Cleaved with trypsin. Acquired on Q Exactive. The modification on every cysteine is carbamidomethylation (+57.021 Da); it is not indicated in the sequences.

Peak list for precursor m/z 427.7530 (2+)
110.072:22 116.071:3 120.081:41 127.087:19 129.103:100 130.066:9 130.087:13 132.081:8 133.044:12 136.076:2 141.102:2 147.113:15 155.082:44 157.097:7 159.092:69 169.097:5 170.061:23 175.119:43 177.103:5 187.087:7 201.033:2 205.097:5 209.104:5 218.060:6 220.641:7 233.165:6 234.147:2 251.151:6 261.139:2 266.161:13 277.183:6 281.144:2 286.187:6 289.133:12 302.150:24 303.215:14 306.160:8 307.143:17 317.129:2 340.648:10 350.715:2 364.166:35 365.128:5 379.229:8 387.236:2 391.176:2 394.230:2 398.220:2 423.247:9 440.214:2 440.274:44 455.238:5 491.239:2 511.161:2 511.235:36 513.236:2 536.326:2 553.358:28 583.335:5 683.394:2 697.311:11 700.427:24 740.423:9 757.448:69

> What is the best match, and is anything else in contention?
{"PGFIHKR": 0.99}

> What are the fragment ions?
110.072 immonium H
120.081 immonium F
127.087 a2
155.082 b2
175.119 y1
177.103 int. GF-CO
205.097 int. GF
251.151 int. IH
266.161 int. HK
277.183 y4++
286.187 y2-NH3
302.150 b3
303.215 y2
350.715 y5++
379.229 y6++
398.220 int. FIH
423.247 y3-NH3
440.274 y3
455.238 int. GFIH
536.326 y4-NH3
553.358 y4
683.394 y5-NH3
700.427 y5
740.423 y6-NH3
757.448 y6

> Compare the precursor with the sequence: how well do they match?
The calculated m/z equals 427.7534; accordingly, the error equals -0.9 ppm.

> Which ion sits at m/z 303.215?
The annotation at m/z 303.215 is y2, which stands for the last 2 residues (KR), charge 1+.